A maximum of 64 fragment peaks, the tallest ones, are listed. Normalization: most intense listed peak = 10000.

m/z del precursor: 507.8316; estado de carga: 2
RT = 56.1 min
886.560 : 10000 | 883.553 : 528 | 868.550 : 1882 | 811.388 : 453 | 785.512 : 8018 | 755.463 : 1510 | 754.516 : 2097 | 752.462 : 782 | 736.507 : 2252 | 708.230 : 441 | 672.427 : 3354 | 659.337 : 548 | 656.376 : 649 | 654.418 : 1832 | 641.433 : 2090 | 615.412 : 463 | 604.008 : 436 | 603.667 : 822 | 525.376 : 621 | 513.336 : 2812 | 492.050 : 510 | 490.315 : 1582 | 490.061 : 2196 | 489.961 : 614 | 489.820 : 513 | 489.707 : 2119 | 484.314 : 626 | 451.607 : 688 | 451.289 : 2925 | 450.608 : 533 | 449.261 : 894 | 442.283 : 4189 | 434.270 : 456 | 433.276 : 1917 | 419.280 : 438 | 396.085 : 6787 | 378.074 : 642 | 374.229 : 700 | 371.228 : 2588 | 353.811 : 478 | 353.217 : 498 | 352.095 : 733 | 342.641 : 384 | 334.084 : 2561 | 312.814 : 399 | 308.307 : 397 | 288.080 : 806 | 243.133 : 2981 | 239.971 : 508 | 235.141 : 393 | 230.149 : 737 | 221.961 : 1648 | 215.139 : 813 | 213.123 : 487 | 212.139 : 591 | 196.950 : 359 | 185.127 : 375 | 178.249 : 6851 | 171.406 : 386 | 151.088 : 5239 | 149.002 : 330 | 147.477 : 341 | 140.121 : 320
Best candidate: KTLGIKLEL
Probability correct: 99%
Chemical formula: C47H87N11O13
Calculated monoisotopic mass: 1013.6485 Da
Precursor mass error: +0.2 ppm
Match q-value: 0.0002
From protein: Microtubule-actin cross-linking factor 1, isoforms 1/2/3/4/5 (MACF1, Q9UPN3)
Taxon: Homo sapiens
Order not shown by the fragments: none
Fragment matches: 212.14 is b2-H2O, 213.12 is b2-NH3, 215.14 is int. TL, 230.15 is b2, 243.13 is y2-H2O, 353.22 is int. KLE-H2O, 371.23 is int. KLE, 374.23 is y3, 433.28 is b8-H2O++, 442.28 is b8++, 484.31 is y4-H2O, 513.34 is b5, 615.41 is y5, 641.43 is b6, 654.42 is y6-H2O, 672.43 is y6, 736.51 is b7-H2O, 754.52 is b7, 785.51 is y7, 868.55 is y8-H2O, 883.55 is b8, 886.56 is y8

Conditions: Species of origin: Homo sapiens. The sample: material: CD34-enriched hematopoietic progenitor cells from mobilized blood; clinical group: benign (no hematological malignancy); extract: HLA class I peptides (W6/32 immunoaffinity); method: nano-LC-MS/MS, Orbitrap Fusion Lumos, CID, positive. Enzyme field: none; sample not digested. Ions fragmented via CID.